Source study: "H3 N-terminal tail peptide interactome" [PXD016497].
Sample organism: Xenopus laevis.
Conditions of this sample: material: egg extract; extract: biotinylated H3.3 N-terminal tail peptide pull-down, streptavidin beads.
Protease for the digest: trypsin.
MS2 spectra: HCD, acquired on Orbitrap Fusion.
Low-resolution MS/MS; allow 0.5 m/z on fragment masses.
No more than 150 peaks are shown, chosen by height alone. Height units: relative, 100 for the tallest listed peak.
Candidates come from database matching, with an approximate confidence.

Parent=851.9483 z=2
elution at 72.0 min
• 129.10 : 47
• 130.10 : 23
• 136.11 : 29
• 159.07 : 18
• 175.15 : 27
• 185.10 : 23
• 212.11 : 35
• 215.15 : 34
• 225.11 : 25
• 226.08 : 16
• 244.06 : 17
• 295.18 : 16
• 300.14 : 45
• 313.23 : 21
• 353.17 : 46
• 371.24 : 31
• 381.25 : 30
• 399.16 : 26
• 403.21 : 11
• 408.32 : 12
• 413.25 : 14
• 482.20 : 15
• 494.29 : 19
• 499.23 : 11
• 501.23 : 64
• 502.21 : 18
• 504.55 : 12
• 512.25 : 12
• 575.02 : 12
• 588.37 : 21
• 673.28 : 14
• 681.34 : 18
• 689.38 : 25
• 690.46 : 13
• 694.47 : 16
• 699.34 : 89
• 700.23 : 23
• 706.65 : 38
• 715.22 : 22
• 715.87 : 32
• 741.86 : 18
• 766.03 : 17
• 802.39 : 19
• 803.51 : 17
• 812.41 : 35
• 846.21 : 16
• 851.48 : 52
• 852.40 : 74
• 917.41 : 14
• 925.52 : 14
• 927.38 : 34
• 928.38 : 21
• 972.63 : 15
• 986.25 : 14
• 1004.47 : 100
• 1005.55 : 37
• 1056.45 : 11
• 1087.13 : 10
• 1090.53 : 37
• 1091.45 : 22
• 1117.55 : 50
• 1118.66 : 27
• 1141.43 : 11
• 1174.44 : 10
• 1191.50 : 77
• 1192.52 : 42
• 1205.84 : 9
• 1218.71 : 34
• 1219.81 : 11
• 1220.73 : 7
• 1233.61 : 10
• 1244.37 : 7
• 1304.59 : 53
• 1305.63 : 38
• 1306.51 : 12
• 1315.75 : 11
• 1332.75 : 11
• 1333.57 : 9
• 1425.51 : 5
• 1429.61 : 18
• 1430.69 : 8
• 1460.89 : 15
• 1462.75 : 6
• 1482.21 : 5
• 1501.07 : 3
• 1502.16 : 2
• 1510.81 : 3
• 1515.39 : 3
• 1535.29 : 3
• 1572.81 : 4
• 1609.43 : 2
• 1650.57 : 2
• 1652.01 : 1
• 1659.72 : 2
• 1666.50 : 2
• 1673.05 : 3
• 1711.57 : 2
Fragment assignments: 501.23 y5, 699.34 y7 +PT, 812.41 y8 +I, 927.38 y9 +D, 1090.53 y10 +Y, 1191.50 y11 +T, 1304.59 y12 +I, 300.14 b3 +EIG, 399.16 b4 +V, 512.25 b5 +I, 1004.47 b9, 129.10 y1-H2O, 681.34 y7-H2O, 225.11 b2-H2O, 381.25 b4-H2O, 494.29 b5-H2O, 215.15 a2, 371.24 a4, 136.11 imm(Y), 502.21 y5 13C, 700.23 y7 13C, 928.38 y9 13C, 1005.55 b9 13C, 1091.45 y10 13C, 1192.52 y11 13C, 1305.63 y12 13C
Top candidate: EIGVITYDIPTPAGEK - favoured / ELGVITYDIPTPAGEK - outside chance
Observed mass: 1701.882 Da